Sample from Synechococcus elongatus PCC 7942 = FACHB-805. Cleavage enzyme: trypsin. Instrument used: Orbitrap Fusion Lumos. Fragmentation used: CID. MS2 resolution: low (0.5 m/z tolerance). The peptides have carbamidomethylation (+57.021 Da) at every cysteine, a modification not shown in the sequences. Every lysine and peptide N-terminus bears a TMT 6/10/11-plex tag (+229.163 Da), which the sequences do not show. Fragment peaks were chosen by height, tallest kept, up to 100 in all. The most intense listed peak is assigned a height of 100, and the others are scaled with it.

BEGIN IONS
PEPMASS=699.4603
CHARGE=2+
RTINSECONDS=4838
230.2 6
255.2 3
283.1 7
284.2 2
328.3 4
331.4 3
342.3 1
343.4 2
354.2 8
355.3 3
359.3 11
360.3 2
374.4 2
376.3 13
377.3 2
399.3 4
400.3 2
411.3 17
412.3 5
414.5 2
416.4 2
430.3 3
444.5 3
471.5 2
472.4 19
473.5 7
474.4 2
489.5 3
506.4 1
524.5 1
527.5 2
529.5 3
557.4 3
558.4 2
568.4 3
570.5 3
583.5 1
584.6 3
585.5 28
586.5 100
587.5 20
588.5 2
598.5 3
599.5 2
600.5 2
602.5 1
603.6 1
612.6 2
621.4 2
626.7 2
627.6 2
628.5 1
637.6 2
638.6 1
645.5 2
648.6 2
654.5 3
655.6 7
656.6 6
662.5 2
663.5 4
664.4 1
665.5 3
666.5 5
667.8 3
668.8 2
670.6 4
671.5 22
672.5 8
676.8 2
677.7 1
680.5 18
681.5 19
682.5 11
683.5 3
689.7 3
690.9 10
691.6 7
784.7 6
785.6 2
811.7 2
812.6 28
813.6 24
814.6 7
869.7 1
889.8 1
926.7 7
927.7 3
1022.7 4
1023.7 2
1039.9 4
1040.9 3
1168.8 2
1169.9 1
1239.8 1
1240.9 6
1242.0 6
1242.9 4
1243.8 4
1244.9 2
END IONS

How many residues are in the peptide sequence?
Number of residues: 8.

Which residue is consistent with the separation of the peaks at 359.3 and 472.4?
Measured gap 113.1 versus residue mass 113.1: a match to leucine or isoleucine (L/I).

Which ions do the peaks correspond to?
* 376.3 = y(1)
* 489.5 = y(2)
* 586.5 = y(3)
* 813.6 = y(5)
* 926.7 = y(6)
* 1039.9 = y(7)
* 359.3 = b(1)
* 472.4 = b(2)
* 585.5 = b(3)
* 812.6 = b(5)
* 681.5 = b(4)-H2O
* 331.4 = a(1)
* 444.5 = a(2)
* 557.4 = a(3)
* 671.5 = a(4)
* 360.3 = b(1)+i
* 377.3 = y(1)+i
* 473.5 = b(2)+i
* 587.5 = y(3)+i
* 682.5 = b(4)-H2O+i
* 814.6 = y(5)+i
* 927.7 = y(6)+i
* 1040.9 = y(7)+i

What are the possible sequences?
ELINIPIK
Reliability: very strong

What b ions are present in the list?
b1, b2, b3 and b5.

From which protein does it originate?
Uncharacterized protein (Synpcc7942_2395, Q31KJ4), residues 46 to 53.